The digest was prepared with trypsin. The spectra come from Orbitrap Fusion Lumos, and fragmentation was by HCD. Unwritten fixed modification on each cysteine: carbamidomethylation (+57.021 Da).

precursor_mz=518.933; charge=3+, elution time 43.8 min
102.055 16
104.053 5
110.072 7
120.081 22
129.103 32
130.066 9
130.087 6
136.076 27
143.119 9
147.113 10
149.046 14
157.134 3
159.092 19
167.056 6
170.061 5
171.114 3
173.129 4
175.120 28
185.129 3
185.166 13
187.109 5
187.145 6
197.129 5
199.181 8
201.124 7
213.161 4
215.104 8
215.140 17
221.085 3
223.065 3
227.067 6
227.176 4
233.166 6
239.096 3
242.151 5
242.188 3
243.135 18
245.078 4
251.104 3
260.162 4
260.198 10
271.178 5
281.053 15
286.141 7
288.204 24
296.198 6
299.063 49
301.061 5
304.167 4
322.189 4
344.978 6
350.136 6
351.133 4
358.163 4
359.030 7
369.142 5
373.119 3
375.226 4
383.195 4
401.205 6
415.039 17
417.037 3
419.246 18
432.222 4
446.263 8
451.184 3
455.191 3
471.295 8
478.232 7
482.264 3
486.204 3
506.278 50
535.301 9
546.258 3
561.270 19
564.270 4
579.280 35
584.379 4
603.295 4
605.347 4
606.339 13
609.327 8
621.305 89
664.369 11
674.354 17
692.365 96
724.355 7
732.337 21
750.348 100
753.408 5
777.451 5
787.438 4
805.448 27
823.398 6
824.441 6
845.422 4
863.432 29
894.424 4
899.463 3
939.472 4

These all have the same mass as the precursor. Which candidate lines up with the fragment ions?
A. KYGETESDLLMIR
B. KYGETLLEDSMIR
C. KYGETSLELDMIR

B. The number of matched b and y ions is 5 for A, 12 for B and 5 for C.

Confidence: 99%
Peak annotations:
* 175.120 = y1+
* 288.204 = y2+
* 419.246 = y3+
* 506.278 = y4+
* 621.305 = y5+
* 750.348 = y6+
* 863.432 = y7+
* 432.222 = y7++
* 478.232 = b4+
* 579.280 = b5+
* 692.365 = b6+
* 805.448 = b7+
* 271.178 = y2-NH3+
* 603.295 = y5-H2O+
* 732.337 = y6-H2O+
* 845.422 = y7-H2O+
* 561.270 = b5-H2O+
* 674.354 = b6-H2O+
* 787.438 = b7-H2O+
* 664.369 = a6+
* 777.451 = a7+
* 187.145 = TL-CO internal
* 197.129 = TL-H2O internal
* 199.181 = LL-CO internal
* 215.140 = TL internal
* 227.067 = ED-H2O internal
* 227.176 = LL internal
* 243.135 = LE internal
* 245.078 = ED internal
* 350.136 = YGE internal
* 358.163 = LED internal
* 401.205 = GETL internal
* 451.184 = YGET internal
* 102.055 = imm E
* 104.053 = imm M
* 136.076 = imm Y